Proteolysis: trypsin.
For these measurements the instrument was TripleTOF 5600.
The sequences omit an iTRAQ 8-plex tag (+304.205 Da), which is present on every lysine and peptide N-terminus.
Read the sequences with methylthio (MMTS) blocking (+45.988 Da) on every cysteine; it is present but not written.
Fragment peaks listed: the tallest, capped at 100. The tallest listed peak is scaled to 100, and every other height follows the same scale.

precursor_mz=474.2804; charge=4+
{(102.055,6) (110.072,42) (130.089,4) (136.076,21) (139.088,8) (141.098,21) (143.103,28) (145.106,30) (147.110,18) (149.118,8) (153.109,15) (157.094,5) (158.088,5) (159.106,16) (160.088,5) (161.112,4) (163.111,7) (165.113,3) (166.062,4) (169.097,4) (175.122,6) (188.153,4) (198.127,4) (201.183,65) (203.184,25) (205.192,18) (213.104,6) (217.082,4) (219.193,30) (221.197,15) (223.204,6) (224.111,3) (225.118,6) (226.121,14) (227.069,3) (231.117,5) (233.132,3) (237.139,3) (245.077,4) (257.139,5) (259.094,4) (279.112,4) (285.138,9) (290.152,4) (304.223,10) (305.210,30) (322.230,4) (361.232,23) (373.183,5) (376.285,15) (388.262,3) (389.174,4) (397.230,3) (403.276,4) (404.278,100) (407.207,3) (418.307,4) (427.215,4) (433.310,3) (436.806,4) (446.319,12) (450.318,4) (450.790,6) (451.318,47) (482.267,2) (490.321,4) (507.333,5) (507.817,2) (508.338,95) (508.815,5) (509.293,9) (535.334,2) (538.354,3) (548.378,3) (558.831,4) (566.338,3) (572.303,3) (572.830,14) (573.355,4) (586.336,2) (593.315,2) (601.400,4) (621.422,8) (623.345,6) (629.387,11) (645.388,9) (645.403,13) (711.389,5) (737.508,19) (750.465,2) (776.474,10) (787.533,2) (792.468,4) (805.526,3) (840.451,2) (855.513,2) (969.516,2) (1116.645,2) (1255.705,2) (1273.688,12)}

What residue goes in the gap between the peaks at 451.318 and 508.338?
The distance between the peaks is 57.020, which fits the residue mass of glycine (G), 57.021.

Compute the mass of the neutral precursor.
It is 1893.092 Da, since (m/z − 1.00728) × 4 gives that value.

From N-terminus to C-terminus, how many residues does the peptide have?
It contains 8 residues.

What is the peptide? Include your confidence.
KYDEELGK
ID confidence: confident

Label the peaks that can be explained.
451.318: y1 | 508.338: y2 | 621.422: y3 | 750.465: y4 | 737.508: b1 | 450.790: b2(2+) | 572.830: b4(2+) | 1273.688: b5 | 433.310: y1-H2O | 102.055: Imm-E | 136.076: Imm-Y | 305.210: tag ion

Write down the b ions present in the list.
b1, b2, b4 and b5.

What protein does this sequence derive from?
SPATS2-like protein (SPATS2L, Q9NUQ6), residues 326 to 333.